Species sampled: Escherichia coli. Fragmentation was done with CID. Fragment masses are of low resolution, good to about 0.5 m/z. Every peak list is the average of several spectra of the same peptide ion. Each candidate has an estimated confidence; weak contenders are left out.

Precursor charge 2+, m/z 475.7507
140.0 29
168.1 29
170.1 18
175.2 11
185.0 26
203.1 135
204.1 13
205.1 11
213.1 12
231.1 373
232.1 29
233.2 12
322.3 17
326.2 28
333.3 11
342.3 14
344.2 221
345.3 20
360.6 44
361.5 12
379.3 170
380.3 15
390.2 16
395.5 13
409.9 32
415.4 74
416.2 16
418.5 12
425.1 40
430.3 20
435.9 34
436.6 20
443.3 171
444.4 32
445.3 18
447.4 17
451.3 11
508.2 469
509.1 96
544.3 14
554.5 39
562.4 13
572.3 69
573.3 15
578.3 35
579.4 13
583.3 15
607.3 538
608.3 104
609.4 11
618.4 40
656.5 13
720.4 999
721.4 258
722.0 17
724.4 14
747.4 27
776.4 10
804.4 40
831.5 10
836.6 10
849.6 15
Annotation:
379.3 y3
508.2 y4
607.3 y5
720.4 y6
231.1 b2
344.2 b3
443.3 b4
572.3 b5
326.2 b3-H2O
203.1 a2
380.3 y3 13C
444.4 b4 13C
509.1 y4 13C
573.3 b5 13C
608.3 y5 13C
721.4 y6 13C
Interpretation: TELVEGFR - 99%
PTMs: none
Molecular formula: C42H67N11O14
Monoisotopic mass: 949.4869 Da
Protein's organism: Escherichia coli
Residues the ladder does not order: T1-E2, G6-R8